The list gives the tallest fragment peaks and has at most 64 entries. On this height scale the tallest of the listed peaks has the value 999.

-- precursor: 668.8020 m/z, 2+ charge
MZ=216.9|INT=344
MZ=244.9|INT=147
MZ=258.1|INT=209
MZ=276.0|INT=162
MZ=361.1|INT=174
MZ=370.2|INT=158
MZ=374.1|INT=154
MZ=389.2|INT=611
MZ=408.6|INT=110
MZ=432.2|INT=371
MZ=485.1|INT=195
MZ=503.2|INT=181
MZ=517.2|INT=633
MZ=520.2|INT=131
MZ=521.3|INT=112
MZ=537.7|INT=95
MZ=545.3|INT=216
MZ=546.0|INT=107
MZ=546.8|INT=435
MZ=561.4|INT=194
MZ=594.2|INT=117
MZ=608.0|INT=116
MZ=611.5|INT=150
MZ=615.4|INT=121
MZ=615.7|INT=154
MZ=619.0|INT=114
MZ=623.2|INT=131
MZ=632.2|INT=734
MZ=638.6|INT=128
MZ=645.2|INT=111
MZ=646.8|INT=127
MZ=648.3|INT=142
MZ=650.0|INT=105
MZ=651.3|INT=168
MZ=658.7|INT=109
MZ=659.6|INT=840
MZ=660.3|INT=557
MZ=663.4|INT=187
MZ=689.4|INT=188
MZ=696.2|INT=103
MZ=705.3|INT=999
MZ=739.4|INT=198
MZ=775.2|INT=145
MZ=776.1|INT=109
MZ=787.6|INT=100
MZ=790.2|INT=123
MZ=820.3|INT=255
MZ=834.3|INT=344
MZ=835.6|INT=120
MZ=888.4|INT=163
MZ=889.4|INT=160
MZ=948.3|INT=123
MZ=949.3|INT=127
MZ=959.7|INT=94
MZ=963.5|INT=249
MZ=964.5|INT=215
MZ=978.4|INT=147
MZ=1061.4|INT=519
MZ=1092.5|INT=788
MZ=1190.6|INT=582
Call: MLEEEGMQIEK
Chance of being right: 0.99
Molecular formula: C55H93N13O21S2
Monoisotopic mass: 1335.6050 Da
Error: -11.7 ppm
Explained intensity: 57%
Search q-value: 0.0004
Source protein: TRAP dicarboxylate transporter, DctP subunit (dsmv_1739, S7TY54)
Species: Desulfococcus multivorans
Neutral mass: 1335.589 Da
Fragment ions:
MZ=216.9|INT=344 [?]
MZ=244.9|INT=147 [?]
MZ=258.1|INT=209 [y2-18]
MZ=276.0|INT=162 [y2]
MZ=361.1|INT=174 [?]
MZ=370.2|INT=158 [?]
MZ=374.1|INT=154 [b3]
MZ=389.2|INT=611 [y3]
MZ=408.6|INT=110 [?]
MZ=432.2|INT=371 [?]
MZ=485.1|INT=195 [b4-18]
MZ=503.2|INT=181 [b4]
MZ=517.2|INT=633 [y4]
MZ=520.2|INT=131 [?]
MZ=521.3|INT=112 [?]
MZ=537.7|INT=95 [?]
MZ=545.3|INT=216 [?]
MZ=546.0|INT=107 [?]
MZ=546.8|INT=435 [y9^2]
MZ=561.4|INT=194 [?]
MZ=594.2|INT=117 [?]
MZ=608.0|INT=116 [?]
MZ=611.5|INT=150 [?]
MZ=615.4|INT=121 [?]
MZ=615.7|INT=154 [?]
MZ=619.0|INT=114 [?]
MZ=623.2|INT=131 [?]
MZ=632.2|INT=734 [b5]
MZ=638.6|INT=128 [?]
MZ=645.2|INT=111 [?]
MZ=646.8|INT=127 [?]
MZ=648.3|INT=142 [y5]
MZ=650.0|INT=105 [?]
MZ=651.3|INT=168 [?]
MZ=658.7|INT=109 [?]
MZ=659.6|INT=840 [p-18^2]
MZ=660.3|INT=557 [?]
MZ=663.4|INT=187 [?]
MZ=689.4|INT=188 [b6]
MZ=696.2|INT=103 [?]
MZ=705.3|INT=999 [y6]
MZ=739.4|INT=198 [?]
MZ=775.2|INT=145 [?]
MZ=776.1|INT=109 [?]
MZ=787.6|INT=100 [?]
MZ=790.2|INT=123 [?]
MZ=820.3|INT=255 [b7]
MZ=834.3|INT=344 [y7]
MZ=835.6|INT=120 [?]
MZ=888.4|INT=163 [?]
MZ=889.4|INT=160 [?]
MZ=948.3|INT=123 [b8]
MZ=949.3|INT=127 [?]
MZ=959.7|INT=94 [?]
MZ=963.5|INT=249 [y8]
MZ=964.5|INT=215 [?]
MZ=978.4|INT=147 [?]
MZ=1061.4|INT=519 [b9]
MZ=1092.5|INT=788 [y9]
MZ=1190.6|INT=582 [b10]

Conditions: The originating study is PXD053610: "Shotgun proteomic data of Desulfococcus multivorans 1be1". This sample is of Desulfococcus multivorans DSM 2059 origin. Cell pellets lysed in urea/thiourea buffer, reduced (DTT), alkylated (iodoacetamide), trypsin in-solution digest; nanoLC trap-column with 25 cm C18, 240-min gradient; captive spray ESI, amaZon speed ETD ion trap, positive mode, top-20 MS/MS. Sample conditions: strain: 1be1 (DSM 2059); material: cells; extract: whole-cell lysate, tryptic digest (soluble proteins, shotgun). Proteolysis: trypsin. MS used: Bruker Daltonics amaZon series. Low-resolution MS/MS; allow 0.5 m/z on fragment masses.